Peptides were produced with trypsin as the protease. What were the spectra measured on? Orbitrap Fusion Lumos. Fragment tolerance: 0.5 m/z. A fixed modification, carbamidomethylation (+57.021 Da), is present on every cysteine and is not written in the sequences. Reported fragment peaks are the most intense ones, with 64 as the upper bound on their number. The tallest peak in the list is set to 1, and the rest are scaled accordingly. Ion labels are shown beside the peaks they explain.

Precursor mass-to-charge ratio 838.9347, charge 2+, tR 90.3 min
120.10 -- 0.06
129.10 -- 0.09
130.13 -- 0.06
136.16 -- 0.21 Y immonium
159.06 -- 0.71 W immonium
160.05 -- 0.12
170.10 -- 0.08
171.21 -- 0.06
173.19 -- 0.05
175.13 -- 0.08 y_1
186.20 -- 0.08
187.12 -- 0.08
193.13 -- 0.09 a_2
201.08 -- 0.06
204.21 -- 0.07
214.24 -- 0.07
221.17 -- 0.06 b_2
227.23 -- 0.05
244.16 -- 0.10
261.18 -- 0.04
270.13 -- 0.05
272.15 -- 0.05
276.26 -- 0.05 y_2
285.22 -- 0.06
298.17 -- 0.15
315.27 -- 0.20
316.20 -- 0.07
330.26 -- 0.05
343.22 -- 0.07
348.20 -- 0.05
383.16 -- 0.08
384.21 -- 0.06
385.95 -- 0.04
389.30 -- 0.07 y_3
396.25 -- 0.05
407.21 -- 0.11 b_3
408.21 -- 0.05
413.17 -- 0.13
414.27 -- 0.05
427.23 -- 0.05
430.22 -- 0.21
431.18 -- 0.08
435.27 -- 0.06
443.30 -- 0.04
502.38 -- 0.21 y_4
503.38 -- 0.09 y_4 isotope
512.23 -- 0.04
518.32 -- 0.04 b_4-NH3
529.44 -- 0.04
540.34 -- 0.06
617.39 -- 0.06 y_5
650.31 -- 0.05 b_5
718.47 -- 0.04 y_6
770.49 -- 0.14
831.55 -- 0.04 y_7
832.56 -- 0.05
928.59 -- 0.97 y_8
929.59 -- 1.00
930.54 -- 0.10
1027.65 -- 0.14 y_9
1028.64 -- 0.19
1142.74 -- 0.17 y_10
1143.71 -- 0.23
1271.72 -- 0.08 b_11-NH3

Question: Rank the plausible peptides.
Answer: {"GYWQDVPLTDILTR": "very strong"}